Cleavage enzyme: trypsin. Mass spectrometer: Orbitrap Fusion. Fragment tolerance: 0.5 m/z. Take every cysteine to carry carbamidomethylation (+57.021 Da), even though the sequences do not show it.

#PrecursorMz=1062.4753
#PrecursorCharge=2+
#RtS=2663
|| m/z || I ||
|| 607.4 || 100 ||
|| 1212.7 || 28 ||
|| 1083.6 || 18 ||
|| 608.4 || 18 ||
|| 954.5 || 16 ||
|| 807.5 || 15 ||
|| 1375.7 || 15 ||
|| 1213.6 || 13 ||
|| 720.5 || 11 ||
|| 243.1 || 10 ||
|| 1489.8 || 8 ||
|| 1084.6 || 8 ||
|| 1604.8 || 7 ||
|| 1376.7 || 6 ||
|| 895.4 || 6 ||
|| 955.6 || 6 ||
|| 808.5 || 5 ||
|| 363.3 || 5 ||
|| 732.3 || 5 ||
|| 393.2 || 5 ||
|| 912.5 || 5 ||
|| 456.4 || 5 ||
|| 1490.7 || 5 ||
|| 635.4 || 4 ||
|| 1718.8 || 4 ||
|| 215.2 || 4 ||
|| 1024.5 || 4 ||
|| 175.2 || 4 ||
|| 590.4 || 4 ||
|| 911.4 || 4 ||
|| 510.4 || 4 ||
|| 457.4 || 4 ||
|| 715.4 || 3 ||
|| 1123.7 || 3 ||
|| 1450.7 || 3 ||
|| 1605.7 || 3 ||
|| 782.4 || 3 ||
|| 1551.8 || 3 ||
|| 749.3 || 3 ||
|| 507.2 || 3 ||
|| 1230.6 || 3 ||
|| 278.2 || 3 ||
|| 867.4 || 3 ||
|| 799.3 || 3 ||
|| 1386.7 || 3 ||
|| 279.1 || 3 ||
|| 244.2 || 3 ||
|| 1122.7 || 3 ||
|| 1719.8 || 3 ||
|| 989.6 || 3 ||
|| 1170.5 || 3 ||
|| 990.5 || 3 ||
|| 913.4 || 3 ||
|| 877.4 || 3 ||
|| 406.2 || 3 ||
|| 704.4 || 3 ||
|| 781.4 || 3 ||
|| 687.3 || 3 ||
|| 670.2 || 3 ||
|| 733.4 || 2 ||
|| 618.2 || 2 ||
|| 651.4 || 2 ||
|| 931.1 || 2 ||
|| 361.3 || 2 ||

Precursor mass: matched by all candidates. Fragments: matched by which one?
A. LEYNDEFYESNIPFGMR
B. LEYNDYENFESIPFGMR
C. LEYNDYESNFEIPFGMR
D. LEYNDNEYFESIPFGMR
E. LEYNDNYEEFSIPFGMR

E = LEYNDNYEEFSIPFGMR.

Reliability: 99%
Marked peaks: 175.2 y1 | 363.3 y3 | 510.4 y4 | 607.4 y5 | 720.5 y6 | 807.5 y7 | 954.5 y8 | 1083.6 y9 | 1212.7 y10 | 1375.7 y11 | 1489.8 y12 | 1604.8 y13 | 1718.8 y14 | 243.1 b2 | 406.2 b3 | 635.4 b5 | 749.3 b6 | 912.5 b7 | 1170.5 b9 | 590.4 y5-17 | 618.2 b5-17 | 732.3 b6-17 | 895.4 b7-17 | 1024.5 b8-17 | 1386.7 b11-18 | 215.2 a2 | 608.4 y5 isotope | 733.4 b6-17 isotope | 808.5 y7 isotope | 913.4 b7 isotope | 955.6 y8 isotope | 1084.6 y9 isotope | 1213.6 y10 isotope | 1490.7 y12 isotope | 1605.7 y13 isotope | 1719.8 y14 isotope